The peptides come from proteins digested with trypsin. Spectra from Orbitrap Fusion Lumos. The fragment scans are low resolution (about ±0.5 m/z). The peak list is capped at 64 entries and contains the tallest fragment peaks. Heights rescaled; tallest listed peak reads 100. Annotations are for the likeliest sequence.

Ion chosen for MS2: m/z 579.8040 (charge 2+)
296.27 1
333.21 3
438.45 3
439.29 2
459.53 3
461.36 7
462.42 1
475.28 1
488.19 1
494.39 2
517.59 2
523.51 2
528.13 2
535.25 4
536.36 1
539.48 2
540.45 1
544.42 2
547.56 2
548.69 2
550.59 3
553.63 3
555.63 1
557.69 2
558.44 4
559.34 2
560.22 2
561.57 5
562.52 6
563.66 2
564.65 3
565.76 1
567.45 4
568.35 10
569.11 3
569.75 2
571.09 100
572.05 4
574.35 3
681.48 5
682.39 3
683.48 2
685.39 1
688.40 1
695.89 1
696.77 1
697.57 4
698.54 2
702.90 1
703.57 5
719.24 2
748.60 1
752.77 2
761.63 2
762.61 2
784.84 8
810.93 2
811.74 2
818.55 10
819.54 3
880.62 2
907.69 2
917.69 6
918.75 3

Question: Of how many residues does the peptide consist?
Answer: Residue count: 10.

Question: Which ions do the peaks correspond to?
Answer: 333.21 y3 +ADK, 461.36 y4 +Q, 574.35 y5 +I, 703.57 y6 +E, 818.55 y7 +D, 917.69 y8 +V, 438.45 b4-H2O, 567.45 b5-H2O, 568.35 b5-NH3, 681.48 b6-NH3, 880.62 b8-NH3, 571.09 p-H2O²⁺, 462.42 y4 iso1, 819.54 y7 iso1, 918.75 y8 iso1

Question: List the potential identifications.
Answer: QLVDEIQADK
P(correct): 99%

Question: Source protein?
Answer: 5-formyltetrahydrofolate cyclo-ligase (SELMODRAFT_88014, D8R9A9), residues 244 to 253.

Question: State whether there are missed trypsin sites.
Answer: No.

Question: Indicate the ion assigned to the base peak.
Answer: m/z 571.09 is labelled p-H2O²⁺, which refers to the whole peptide after loss of water.